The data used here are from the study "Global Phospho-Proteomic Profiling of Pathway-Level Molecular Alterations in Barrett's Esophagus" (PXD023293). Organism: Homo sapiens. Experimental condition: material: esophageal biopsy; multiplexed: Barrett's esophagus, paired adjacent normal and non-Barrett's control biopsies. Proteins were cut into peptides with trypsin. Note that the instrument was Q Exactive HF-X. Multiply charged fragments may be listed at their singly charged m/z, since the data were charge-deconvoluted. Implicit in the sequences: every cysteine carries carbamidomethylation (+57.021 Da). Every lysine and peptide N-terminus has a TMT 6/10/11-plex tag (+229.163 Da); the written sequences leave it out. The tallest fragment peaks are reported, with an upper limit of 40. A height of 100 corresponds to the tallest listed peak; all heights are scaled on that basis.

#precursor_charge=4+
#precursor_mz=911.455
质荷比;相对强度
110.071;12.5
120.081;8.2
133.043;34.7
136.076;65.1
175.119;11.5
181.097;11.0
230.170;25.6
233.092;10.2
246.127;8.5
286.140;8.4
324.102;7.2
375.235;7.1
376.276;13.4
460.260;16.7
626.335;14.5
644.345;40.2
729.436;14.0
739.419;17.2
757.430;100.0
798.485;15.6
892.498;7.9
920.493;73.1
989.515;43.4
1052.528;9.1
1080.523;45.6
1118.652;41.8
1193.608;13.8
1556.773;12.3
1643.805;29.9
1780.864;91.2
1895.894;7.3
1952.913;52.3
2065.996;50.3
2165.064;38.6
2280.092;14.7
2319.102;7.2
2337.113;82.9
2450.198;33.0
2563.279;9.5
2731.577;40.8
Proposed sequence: ETPSLYCLLGDVLGDHSCYDKAWELSR
Certainty: almost certain, 99%
Calculated monoisotopic mass: 3641.7900 Da
Explained intensity: 87%
Bond coverage: 18 of 26
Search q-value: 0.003
Protein match: Tetratricopeptide repeat protein 27 (TTC27, Q6P3X3)
Species: Homo sapiens
Precursor neutral mass: 3641.791 Da
Assigned peaks: 757.430 (b5), 1780.864 (y12), 2337.113 (y18), 920.493 (b6), 136.076 (imm(Y)), 1952.913 (y14), 2065.996 (y15), 1080.523 (b7), 1118.652 (y7), 644.345 (b4), 2165.064 (y16), 133.043 (imm(C(cam))), 2450.198 (y19), 1643.805 (y11), 230.170 (tag ion), 739.419 (b5-H2O), 460.260 (b2), 2280.092 (y17), 626.335 (b4-H2O), 729.436 (a5), 1193.608 (b8), 110.071 (imm(H)), 1556.773 (y10), 175.119 (y1), 2563.279 (y20), 1052.528 (a7), 286.140 (internal TPS), 892.498 (a6), 1895.894 (y13), 324.102 (internal YC), 2319.102 (y18-H2O), 375.235 (y3)